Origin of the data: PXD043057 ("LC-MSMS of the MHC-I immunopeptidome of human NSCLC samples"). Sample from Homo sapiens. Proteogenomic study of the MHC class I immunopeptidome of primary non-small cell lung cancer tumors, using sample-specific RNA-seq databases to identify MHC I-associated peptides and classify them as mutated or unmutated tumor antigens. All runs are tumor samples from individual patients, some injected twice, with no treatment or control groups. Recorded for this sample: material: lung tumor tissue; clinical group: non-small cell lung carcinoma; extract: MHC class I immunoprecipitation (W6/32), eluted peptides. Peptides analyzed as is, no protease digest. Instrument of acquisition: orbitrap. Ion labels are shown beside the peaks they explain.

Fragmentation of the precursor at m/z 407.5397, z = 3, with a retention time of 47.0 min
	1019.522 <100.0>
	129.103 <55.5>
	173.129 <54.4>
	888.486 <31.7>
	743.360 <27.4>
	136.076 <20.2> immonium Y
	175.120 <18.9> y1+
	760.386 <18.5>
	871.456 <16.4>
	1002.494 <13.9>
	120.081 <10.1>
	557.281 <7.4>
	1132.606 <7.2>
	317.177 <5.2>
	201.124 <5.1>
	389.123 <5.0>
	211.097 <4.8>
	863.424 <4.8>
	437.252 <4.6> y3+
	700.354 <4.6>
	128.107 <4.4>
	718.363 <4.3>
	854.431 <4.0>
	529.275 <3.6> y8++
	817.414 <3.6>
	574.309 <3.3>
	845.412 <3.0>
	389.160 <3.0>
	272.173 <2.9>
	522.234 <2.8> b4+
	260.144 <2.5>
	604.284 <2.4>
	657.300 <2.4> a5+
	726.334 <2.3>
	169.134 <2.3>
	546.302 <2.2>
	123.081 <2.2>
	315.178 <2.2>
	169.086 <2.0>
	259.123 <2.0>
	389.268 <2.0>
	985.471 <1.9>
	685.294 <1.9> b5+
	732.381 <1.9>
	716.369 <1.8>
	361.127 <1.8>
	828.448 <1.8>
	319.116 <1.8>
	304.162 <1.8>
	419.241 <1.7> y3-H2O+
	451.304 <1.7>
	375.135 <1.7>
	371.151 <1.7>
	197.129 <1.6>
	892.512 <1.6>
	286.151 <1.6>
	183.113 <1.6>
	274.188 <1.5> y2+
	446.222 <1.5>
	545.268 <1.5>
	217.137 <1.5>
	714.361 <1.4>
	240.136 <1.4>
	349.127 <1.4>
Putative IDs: {"YSRDYVYVR": 0.90}
PTMs: none | Matched intensity: 11% | Cleavages seen: 6 of 8 | Protein match: StAR-related lipid transfer protein 7, mitochondrial (STARD7, Q9NQZ5) | Neutral mass: 1219.597 Da | Residues the ladder does not order: S2-D4
Likely co-fragmented peptide: SIMKWNRER (3+, m/z 407.22): 201.124: b2+, 304.162: y2+, 574.309: y4+, 760.386: b6+, 888.486: y6+, 1019.522: y7+, 1132.606: y8+